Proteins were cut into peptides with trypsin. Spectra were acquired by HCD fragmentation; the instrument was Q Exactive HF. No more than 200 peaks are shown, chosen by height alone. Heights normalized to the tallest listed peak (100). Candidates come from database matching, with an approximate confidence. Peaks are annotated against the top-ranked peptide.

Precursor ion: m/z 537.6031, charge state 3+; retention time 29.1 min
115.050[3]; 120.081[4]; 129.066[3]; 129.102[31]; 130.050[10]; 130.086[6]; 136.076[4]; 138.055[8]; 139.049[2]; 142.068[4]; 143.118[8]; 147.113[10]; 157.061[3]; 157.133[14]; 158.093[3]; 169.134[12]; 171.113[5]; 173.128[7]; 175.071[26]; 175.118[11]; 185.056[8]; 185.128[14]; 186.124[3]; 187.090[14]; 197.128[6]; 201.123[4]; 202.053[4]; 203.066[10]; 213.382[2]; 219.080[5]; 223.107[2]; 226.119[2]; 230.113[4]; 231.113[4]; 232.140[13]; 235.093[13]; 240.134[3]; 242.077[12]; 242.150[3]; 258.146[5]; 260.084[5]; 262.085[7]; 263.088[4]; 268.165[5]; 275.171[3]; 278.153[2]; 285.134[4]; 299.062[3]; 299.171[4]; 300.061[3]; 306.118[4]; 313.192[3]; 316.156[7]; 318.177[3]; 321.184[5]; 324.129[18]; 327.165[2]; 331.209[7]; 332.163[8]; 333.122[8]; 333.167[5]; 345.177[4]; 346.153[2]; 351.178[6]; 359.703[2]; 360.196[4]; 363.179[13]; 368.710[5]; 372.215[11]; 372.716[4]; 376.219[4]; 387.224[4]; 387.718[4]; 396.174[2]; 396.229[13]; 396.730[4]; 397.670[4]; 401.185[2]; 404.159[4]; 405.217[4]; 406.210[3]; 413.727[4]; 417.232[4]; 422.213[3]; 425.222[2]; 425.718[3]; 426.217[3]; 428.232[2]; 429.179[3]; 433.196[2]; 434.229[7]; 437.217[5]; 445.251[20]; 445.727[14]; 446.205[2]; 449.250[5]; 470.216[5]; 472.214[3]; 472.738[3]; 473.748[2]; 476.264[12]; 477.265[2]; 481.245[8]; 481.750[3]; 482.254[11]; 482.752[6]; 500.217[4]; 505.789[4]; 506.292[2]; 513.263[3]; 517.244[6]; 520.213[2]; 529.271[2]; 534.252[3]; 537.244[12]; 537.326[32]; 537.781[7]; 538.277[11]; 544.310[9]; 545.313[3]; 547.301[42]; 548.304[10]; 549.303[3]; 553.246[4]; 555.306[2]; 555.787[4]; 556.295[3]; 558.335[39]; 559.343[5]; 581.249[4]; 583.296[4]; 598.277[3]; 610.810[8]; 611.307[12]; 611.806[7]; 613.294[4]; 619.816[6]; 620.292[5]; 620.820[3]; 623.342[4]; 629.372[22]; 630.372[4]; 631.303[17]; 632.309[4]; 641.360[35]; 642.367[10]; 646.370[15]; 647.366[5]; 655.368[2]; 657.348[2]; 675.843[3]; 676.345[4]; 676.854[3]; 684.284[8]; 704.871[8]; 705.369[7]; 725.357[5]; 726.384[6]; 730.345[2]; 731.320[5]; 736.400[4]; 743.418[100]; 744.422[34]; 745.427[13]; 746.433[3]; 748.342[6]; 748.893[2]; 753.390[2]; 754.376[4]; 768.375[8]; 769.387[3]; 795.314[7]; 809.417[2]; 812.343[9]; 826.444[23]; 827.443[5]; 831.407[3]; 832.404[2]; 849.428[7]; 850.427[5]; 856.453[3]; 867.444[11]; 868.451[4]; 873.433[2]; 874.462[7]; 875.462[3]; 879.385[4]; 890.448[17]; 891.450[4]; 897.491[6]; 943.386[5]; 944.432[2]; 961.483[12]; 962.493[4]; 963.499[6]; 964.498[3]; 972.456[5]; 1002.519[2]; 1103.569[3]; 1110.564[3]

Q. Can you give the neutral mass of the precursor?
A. Take the m/z, subtract 1.00728, multiply what remains by 3, and you get 1609.787 Da.

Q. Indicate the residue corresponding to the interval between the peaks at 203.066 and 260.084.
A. The spacing comes out at 57.018. That corresponds to glycine (G), residue mass 57.021.

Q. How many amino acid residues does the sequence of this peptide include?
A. It contains 15 residues.

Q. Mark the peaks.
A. y1 = 147.113; y2 = 275.171; y3 = 376.219; y5 = 544.310; y6 = 641.360; y6(2+) = 321.184; y8 = 826.444; y8(2+) = 413.727; y9 = 963.499; y9(2+) = 482.254; y10 = 1110.564; y10(2+) = 555.787; y11(2+) = 619.816; y13(2+) = 704.871; b2 = 203.066; b3 = 260.084; b10(2+) = 534.252; y1-18 = 129.102; y1-17 = 130.086; y2-17 = 258.146; y8-17 = 809.417; y11-18(2+) = 610.810; y11-17(2+) = 611.307; b2-18 = 185.056; b3-18 = 242.077; a2 = 175.071; internal GIQ = 299.171; internal QFHG = 470.216; imm(F) = 120.081; y9(2+) iso1 = 482.752; y5 iso1 = 545.313; y11-17(2+) iso1 = 611.806; y6 iso1 = 642.367; y13(2+) iso1 = 705.369; y8 iso1 = 827.443; y9 iso1 = 964.498

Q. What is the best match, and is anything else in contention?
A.
1) DSGIQFHGQPPATQK [99%]